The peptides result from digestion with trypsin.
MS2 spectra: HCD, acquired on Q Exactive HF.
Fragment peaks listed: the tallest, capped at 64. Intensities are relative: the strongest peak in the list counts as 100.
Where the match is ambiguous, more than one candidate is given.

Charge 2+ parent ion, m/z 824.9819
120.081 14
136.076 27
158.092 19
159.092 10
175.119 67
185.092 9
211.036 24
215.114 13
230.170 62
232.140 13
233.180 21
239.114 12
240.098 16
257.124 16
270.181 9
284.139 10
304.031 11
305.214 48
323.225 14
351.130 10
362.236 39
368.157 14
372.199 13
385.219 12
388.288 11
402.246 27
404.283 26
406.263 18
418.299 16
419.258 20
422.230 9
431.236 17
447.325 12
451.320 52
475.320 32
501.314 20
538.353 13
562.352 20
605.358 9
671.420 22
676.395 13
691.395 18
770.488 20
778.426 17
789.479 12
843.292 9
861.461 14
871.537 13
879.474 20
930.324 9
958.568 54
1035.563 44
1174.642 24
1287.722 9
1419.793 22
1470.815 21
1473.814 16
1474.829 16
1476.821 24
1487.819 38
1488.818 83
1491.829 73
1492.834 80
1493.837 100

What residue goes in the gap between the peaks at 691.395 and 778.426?
The gap comes to 87.031. The residue that fits is serine (S), residue mass 87.032.

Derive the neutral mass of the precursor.
Take the m/z, subtract 1.00728, multiply what remains by 2, and you get 1647.949 Da.

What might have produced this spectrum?
(+304.21)-GLSESTVGIVGLGR (high, 99%)

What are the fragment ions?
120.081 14 unassigned
136.076 27 unassigned
158.092 19 y1-NH3
159.092 10 unassigned
175.119 67 y1
185.092 9 unassigned
211.036 24 unassigned
215.114 13 y2-NH3
230.170 62 unassigned
232.140 13 y2
233.180 21 unassigned
239.114 12 unassigned
240.098 16 unassigned
257.124 16 unassigned
270.181 9 int VGI
284.139 10 unassigned
304.031 11 unassigned
305.214 48 cleaved tag
323.225 14 unassigned
351.130 10 unassigned
362.236 39 b1
368.157 14 unassigned
372.199 13 unassigned
385.219 12 y4-NH3
388.288 11 unassigned
402.246 27 y4
404.283 26 unassigned
406.263 18 unassigned
418.299 16 unassigned
419.258 20 unassigned
422.230 9 unassigned
431.236 17 unassigned
447.325 12 a2
451.320 52 unassigned
475.320 32 b2
501.314 20 y5
538.353 13 unassigned
562.352 20 b3
605.358 9 unassigned
671.420 22 y7
676.395 13 unassigned
691.395 18 b4
770.488 20 y8
778.426 17 b5
789.479 12 unassigned
843.292 9 unassigned
861.461 14 b6-H2O
871.537 13 y9
879.474 20 b6
930.324 9 unassigned
958.568 54 y10
1035.563 44 b8
1174.642 24 y12
1287.722 9 y13
1419.793 22 unassigned
1470.815 21 unassigned
1473.814 16 unassigned
1474.829 16 unassigned
1476.821 24 unassigned
1487.819 38 unassigned
1488.818 83 unassigned
1491.829 73 unassigned
1492.834 80 unassigned
1493.837 100 unassigned

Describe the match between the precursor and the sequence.
m/z calculated: 824.9813. Resulting error: +0.7 ppm.

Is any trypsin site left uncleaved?
None were missed.

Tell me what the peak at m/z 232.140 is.
m/z 232.140: y2, the last 2 residues (GR), charge 1+.

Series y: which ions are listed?
y1, y2, y4, y5, y7, y8, y9, y10, y12 and y13.